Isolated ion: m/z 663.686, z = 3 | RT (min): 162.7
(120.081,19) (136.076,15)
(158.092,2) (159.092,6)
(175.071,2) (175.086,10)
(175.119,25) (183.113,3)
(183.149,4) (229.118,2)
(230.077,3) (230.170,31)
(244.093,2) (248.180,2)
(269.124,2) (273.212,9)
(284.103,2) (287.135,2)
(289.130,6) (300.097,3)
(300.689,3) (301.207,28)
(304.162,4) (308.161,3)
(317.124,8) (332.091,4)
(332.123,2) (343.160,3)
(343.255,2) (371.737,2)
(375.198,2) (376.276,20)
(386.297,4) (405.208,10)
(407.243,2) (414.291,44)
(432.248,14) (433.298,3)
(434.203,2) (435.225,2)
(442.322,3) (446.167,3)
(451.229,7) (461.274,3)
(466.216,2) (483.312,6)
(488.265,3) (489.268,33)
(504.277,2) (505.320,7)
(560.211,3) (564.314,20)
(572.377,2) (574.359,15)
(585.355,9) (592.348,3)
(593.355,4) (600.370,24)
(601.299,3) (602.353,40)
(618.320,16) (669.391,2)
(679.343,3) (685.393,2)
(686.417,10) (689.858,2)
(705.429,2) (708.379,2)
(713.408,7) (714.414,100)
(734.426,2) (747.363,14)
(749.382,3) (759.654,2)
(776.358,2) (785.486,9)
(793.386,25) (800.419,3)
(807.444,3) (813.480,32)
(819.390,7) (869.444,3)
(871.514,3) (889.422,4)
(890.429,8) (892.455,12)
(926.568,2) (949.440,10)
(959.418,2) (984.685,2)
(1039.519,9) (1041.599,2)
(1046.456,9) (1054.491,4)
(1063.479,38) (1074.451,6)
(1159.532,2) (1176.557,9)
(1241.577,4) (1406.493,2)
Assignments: 158.092 -> y1-NH3; 159.092 -> imm. W; 175.119 -> y1; 230.170 -> whole tag; 244.093 -> internal EN; 273.212 -> a1; 287.135 -> y2-NH3; 289.130 -> internal NW[+15.9949]-CO; 301.207 -> b1; 304.162 -> y2; 317.124 -> internal NW[+15.9949]; 332.123 -> internal W[+15.9949]E; 343.160 -> internal ENV; 386.297 -> a2; 405.208 -> y3; 414.291 -> b2; 446.167 -> internal NW[+15.9949]E; 466.216 -> y7-H2O^2; 504.277 -> y4; 560.211 -> internal NW[+15.9949]EN; 572.377 -> a3; 600.370 -> b3; 601.299 -> y5-NH3; 618.320 -> y5; 686.417 -> a4; 714.414 -> b4; 747.363 -> y6; 785.486 -> a5; 813.480 -> b5; 926.568 -> b6; 949.440 -> y7; 1046.456 -> y8-NH3; 1063.479 -> y8; 1159.532 -> y9-NH3; 1176.557 -> y9
Shortlist:
  [+229.1629]-AIWNVINW[+15.9949]ENVTER (90%)
Modified residues: a TMT 6/10/11-plex tag on the N-terminus and oxidation on W8
Formula: C87[13C]4H138N23[15N]O26
Explained intensity: 54%
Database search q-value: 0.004
Species: Homo sapiens
Residues the ladder does not order: none

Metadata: organism=Homo sapiens. The proteins were cleaved with trypsin. The measurements used Q Exactive as the mass spectrometer and HCD for fragmentation.